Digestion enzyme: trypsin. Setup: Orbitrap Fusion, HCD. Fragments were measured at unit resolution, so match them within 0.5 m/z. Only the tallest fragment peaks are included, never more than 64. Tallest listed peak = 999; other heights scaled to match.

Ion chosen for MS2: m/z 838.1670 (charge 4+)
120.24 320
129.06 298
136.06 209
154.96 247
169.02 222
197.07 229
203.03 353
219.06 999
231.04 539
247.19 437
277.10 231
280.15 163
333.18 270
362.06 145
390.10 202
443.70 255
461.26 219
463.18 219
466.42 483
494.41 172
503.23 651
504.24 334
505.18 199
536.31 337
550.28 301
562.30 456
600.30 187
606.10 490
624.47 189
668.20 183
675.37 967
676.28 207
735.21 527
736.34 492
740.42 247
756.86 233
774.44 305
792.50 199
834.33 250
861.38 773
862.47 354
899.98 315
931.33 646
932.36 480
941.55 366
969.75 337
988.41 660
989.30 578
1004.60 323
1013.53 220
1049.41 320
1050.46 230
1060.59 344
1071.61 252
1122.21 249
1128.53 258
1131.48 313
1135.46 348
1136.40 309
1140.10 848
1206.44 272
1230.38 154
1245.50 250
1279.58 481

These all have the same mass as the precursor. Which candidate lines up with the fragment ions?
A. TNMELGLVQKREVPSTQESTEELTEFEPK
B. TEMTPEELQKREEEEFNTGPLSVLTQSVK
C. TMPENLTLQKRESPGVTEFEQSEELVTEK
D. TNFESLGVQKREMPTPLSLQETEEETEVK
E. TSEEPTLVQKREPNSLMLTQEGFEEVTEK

(B)
Match counts for b and y ions: 1 for A, 17 for B, 5 for C, 4 for D and 2 for E.

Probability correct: 99%
Ions assigned: y_1-H2O (129.06); a_2 (203.03); b_2 (231.04); y_3 (333.18); b_3 (362.06); y_4 (461.26); b_4 (463.18); y_10++ (536.31); y_5 (562.30); y_6 (675.37); y_6 M+1 (676.28); y_7 (774.44); y_8 (861.38); y_8 M+1 (862.47); b_8 (931.33); b_8 M+1 (932.36); y_10 (1071.61); y_11 (1128.53); b_19++ (1140.10); b_21++ (1245.50)